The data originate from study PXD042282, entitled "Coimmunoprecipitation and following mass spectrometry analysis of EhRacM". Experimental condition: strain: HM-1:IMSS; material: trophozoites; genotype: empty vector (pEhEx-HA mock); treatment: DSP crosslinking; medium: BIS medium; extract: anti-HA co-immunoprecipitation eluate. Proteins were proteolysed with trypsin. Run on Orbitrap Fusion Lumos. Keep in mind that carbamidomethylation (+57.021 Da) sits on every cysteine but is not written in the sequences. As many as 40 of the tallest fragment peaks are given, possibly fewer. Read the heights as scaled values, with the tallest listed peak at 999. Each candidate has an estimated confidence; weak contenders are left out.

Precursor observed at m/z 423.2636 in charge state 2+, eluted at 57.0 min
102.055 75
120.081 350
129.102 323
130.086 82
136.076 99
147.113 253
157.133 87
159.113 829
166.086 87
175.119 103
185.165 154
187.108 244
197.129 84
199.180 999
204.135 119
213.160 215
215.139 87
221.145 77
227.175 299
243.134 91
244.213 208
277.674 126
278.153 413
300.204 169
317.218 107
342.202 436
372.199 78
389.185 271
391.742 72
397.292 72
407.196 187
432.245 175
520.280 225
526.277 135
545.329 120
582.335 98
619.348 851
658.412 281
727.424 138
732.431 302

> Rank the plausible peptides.
IIVIEMK
Confidence: near certain, 98%
Also possible: -

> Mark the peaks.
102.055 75 immonium E
120.081 350 none
129.102 323 y(1)-H2O
130.086 82 y(1)-NH3
136.076 99 none
147.113 253 y(1)
157.133 87 none
159.113 829 none
166.086 87 none
175.119 103 none
185.165 154 internal IV-CO
187.108 244 none
197.129 84 none
199.180 999 a(2)
204.135 119 none
213.160 215 internal IV
215.139 87 internal IE-CO
221.145 77 none
227.175 299 b(2)
243.134 91 internal IE
244.213 208 none
277.674 126 none
278.153 413 y(2)
300.204 169 none
317.218 107 none
342.202 436 internal VIE
372.199 78 none
389.185 271 y(3)-H2O
391.742 72 none
397.292 72 none
407.196 187 y(3)
432.245 175 none
520.280 225 y(4)
526.277 135 none
545.329 120 none
582.335 98 none
619.348 851 y(5)
658.412 281 none
727.424 138 none
732.431 302 y(6)

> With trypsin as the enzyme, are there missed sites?
Missed sites: 0.

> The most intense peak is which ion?
m/z 199.180 is assigned as a(2), that is, the first 2 residues (II), charge 1+, minus CO.

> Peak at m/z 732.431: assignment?
m/z 732.431 is y(6): the last 6 residues (IVIEMK), charge 1+.

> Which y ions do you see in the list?
y1, y2, y3, y4, y5 and y6.